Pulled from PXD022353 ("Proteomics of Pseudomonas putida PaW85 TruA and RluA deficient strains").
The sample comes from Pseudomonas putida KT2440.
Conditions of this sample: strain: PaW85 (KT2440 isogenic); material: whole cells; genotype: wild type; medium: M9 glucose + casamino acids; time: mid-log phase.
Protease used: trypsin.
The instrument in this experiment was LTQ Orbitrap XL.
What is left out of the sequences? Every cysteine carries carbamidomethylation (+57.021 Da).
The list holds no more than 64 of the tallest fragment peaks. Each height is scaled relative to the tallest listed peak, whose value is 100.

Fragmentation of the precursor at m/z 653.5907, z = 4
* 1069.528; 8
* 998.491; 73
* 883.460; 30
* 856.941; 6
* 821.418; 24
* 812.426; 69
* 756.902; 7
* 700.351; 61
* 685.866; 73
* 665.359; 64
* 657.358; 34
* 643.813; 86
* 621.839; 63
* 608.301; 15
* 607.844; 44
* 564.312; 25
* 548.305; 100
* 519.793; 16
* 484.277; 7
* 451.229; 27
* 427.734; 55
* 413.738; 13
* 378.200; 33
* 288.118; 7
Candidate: RLYHGQVIAGFAGATADAFTLFER (prob. 0.99)
Mods: none
Elemental formula: C120H179N33O33
Theoretical neutral mass: 2610.3343 Da
Precursor error: -0.2 ppm
Bond coverage: 15 of 23
From protein: ATP-dependent protease subunit HslV (hslV, Q88D28)
Position in protein: 37-60
Neutral mass: 2610.334 Da
Residues whose order the peaks leave open: R1-Q6, A14-T15, F22-R24
What each peak is: 288.118 is int TAD, 378.200 is b6^2+, 427.734 is b7^2+, 451.229 is y3, 484.277 is b8^2+, 519.793 is b9^2+, 548.305 is b10^2+, 564.312 is y4, 621.839 is b11^2+, 657.358 is b12^2+, 665.359 is y5, 685.866 is b13^2+, 812.426 is y6, 883.460 is y7, 998.491 is y8, 1069.528 is y9